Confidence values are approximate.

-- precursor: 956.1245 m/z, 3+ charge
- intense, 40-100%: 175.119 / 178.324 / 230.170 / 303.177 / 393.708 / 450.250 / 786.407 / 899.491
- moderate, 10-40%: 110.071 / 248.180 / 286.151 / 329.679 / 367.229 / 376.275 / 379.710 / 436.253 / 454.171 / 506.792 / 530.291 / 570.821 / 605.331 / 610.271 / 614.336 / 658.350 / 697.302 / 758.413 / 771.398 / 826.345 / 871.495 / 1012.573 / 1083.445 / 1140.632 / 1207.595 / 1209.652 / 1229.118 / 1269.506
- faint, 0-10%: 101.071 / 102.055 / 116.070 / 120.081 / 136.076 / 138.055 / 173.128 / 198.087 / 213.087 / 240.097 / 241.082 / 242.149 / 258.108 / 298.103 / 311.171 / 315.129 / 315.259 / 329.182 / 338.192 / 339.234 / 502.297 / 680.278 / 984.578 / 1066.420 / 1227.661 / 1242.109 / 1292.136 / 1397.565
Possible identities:
1) [+229.1629]-HYQQLLQSLEQGEQEESRC[+47.9847]QR - fairly confident, 90%
Modifications: a TMT 6/10/11-plex tag on the N-terminus and trioxidation on C19; Calculated mass: 2865.3514 Da; Mass error: +0.1 ppm; Explained intensity: 80%; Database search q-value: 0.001; Protein match: Plectin (Plec, Q9QXS1); Neutral mass: 2865.352 Da; Order not fixed by the main ion series: L9-E10, G12-E13, Q14-E15
Identified fragments:
immonium Q: 101.071
immonium E: 102.055
immonium H: 110.071
immonium Y: 136.076
y1+: 175.119
tag ion: 230.170
internal EQ-H2O: 240.097
internal QL: 242.149
internal EQ: 258.108
y2-NH3+: 286.151
y2+: 303.177
internal LQS-H2O: 311.171
internal EQG: 315.129
internal LQS: 329.182
b3++: 329.679
a1+: 339.234
b1+: 367.229
b4++: 393.708
b5++: 450.250
y3+: 454.171
a2+: 502.297
b6++: 506.792
b2+: 530.291
b7++: 570.821
b8-H2O++: 605.331
y4+: 610.271
b8++: 614.336
b3+: 658.350
y5-NH3+: 680.278
y5+: 697.302
a4+: 758.413
b4+: 786.407
y6+: 826.345
a5+: 871.495
b5+: 899.491
a6+: 984.578
b6+: 1012.573
y8-NH3+: 1066.420
y8+: 1083.445
b7+: 1140.632
b8-H2O+: 1209.652
b8+: 1227.661
y10+: 1269.506
y11+: 1397.565

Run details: The specimen is from Mus musculus. Sample conditions: strain: C57BL/6J; material: quadriceps muscle; extract: TiO2 phosphopeptide enrichment (acetyl-lysine flow-through); sex: female; mixed groups: young, aged, aged + Corylin, pooled reference. Peptides were produced with trypsin as the protease. Spectra were acquired on Orbitrap Fusion Lumos.